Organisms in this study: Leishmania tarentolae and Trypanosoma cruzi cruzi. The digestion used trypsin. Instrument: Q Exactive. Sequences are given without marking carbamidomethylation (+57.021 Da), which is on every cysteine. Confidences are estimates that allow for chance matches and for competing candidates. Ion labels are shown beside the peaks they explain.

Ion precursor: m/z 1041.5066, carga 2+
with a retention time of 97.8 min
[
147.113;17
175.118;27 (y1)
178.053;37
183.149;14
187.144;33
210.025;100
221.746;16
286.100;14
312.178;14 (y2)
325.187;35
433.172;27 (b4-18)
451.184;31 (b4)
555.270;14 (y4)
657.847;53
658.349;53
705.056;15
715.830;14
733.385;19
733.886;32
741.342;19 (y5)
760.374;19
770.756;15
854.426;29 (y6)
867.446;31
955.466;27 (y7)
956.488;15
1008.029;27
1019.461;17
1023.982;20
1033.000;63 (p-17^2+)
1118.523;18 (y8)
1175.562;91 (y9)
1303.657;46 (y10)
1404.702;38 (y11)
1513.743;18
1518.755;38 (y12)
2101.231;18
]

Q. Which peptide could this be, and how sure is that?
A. {"FSDTINTKGYTLWNEHR": "99%"}

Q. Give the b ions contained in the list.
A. b4.